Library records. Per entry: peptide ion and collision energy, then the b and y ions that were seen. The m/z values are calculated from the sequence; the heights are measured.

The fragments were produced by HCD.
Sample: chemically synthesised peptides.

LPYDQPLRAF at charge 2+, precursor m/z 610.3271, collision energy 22
166.086	2	y1+
211.144	10	b2+
237.123	2	y2+
366.214	1	y6++
374.207	5	b3+
393.224	4	y3+
489.234	11	b4+
492.269	9	b8++
505.259	8	y8++
527.788	11	b9++
553.785	100	y9++
603.361	30	y5+
617.293	14	b5+
731.420	14	y6+
827.430	2	b7+
846.447	13	y7+
983.531	1	b8+
1009.510	20	y8+
1054.568	1	b9+
1106.563	5	y9+

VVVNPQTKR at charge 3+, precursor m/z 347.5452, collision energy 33
175.119	17	y1+
199.144	18	b2+
266.664	1	y4++
298.213	1	b3+
303.214	4	y2+
315.190	51	y5++
372.212	6	y6++
404.262	18	y3+
421.746	1	y7++
471.280	1	y8++
532.320	22	y4+
629.373	100	y5+
743.416	27	y6+
842.484	4	y7+

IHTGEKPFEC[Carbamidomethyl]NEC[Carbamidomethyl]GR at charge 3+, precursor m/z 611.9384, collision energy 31
175.119	2	y1+
232.140	3	y2+
251.150	74	b2+
352.198	8	b3+
392.171	9	y3+
398.147	2	y6++
409.219	1	b4+
455.743	1	b8++
520.264	2	b9++
521.214	7	y4+
538.262	2	b5+
584.729	16	y9++
635.257	10	y5+
648.777	18	y10++
666.357	2	b6+
713.298	2	y11++
741.809	22	y12++
792.333	100	y13++
795.287	19	y6+
860.862	5	y14++
924.330	14	y7+
1071.398	7	y8+
1168.451	60	y9+
1296.546	2	y10+

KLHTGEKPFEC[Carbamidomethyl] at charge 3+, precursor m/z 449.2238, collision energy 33
179.048	100	y1+
190.126	2	b3++
240.650	1	b4++
242.186	4	b2+
269.161	1	b5++
308.091	4	y2+
333.682	2	b6++
379.245	14	b3+
397.730	2	b7++
446.256	2	b8++
455.159	2	y3+
480.293	2	b4+
519.790	3	b9++
537.314	1	b5+
552.212	15	y4+
552.743	2	y9++
584.311	2	b10++
609.285	1	y10++
666.357	12	b6+
680.307	6	y5+
794.452	5	b7+
809.350	2	y6+
866.371	5	y7+
967.419	4	y8+

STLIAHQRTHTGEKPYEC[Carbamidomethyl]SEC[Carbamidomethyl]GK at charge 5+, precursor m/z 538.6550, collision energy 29
147.113	14	y1+
189.087	44	b2+
204.134	11	y2+
364.165	18	y3+
370.639	4	y6++
493.208	6	y4+
580.240	23	y5+
646.953	7	y16+++
689.639	39	y17+++
722.298	10	y12++
735.325	45	y18+++
740.270	23	y6+
759.004	100	y19+++
772.821	19	y13++
796.699	23	y20+++
869.313	12	y7+
891.875	5	y15++
1032.376	4	y8+
1129.429	13	y9+

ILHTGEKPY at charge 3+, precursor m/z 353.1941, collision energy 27
182.081	4	y1+
182.621	1	b3++
279.134	30	y2+
347.674	2	y6++
364.234	4	b3+
416.203	53	y7++
472.745	100	y8++
536.271	2	y4+
593.293	16	y5+
694.341	48	y6+
831.400	2	y7+

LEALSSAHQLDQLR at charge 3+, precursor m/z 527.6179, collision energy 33
175.119	17	y1+
243.134	69	b2+
288.203	8	y2+
314.171	21	b3+
386.719	1	y6++
416.262	28	y3+
427.255	1	b4+
455.249	37	y7++
490.767	10	y8++
525.783	2	b10++
531.289	16	y4+
534.283	17	y9++
577.799	66	y10++
583.296	1	b11++
634.341	31	y11++
644.373	26	y5+
669.860	100	y12++
734.381	30	y13++
772.431	30	y6+
909.490	23	y7+
937.474	1	b9+
980.527	7	y8+
1067.559	7	y9+
1154.591	11	y10+
1165.585	1	b11+
1267.675	1	y11+